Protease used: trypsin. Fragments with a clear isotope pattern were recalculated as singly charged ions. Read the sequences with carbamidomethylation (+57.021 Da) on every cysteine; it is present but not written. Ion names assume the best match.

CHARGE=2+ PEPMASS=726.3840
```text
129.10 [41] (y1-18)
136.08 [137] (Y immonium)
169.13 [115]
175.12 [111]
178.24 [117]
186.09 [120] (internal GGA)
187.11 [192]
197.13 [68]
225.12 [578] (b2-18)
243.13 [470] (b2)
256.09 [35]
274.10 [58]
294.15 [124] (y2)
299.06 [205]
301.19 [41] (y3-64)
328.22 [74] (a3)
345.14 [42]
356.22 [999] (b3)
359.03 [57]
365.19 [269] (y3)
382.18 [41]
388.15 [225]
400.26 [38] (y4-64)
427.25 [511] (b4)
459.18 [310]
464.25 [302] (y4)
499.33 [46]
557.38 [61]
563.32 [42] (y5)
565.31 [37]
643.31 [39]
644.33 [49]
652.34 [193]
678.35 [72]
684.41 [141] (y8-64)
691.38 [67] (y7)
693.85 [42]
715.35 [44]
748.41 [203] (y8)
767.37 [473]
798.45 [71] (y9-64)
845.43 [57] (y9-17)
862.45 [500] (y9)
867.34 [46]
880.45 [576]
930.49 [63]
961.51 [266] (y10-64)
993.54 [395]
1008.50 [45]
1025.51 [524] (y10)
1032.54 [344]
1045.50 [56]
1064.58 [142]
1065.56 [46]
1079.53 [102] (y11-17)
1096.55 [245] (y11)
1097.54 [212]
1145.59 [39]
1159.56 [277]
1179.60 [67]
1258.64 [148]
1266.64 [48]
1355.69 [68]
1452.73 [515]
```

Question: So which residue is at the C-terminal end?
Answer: K, lysine.

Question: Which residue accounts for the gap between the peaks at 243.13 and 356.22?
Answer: A gap of 113.09 fits leucine or isoleucine (L/I), residue mass 113.08.

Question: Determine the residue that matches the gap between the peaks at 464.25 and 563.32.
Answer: gap=99.07; residue=valine (V); residue mass=99.07

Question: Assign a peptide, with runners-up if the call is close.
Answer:
  [+42.0106]-SILAYNGGAVVAM[+15.9949]K (confidence 0.99)